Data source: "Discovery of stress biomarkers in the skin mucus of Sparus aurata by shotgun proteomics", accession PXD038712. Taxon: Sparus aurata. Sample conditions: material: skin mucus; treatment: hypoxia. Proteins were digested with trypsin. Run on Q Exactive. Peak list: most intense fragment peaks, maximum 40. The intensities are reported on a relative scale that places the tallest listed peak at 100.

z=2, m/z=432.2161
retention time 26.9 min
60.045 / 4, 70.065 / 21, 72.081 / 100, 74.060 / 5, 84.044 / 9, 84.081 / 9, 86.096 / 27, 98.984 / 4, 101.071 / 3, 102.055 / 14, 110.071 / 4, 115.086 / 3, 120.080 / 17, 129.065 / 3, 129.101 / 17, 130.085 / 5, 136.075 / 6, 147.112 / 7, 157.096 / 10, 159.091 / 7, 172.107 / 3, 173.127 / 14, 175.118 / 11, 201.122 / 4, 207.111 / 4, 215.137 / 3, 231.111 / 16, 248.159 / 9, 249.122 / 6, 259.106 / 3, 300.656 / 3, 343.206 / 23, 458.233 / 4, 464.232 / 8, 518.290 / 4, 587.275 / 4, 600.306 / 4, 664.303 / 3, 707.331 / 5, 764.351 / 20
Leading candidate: VGGWSETK
How sure: secure, 99%
Also possible: none close
Modifications: none
Chemical formula: C38H58N10O13
Theoretical neutral mass: 862.4185 Da
Share of listed intensity explained: 54%
Cleavages seen: 5 of 7
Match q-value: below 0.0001
Protein match: Cystatin-B (LOC115570103, A0A671W8Y5)
Position in protein: 6-13
Precursor neutral mass: 862.418 Da
Labelled peaks: 60.045 imm S, 72.081 imm V, 74.060 imm T, 84.044 imm E-H2O, 84.081 imm K-NH3, 102.055 imm E, 129.101 a2, 130.085 y1-NH3, 147.112 y1, 157.096 b2, 159.091 imm W, 248.159 y2, 464.232 y4, 707.331 y6, 764.351 y7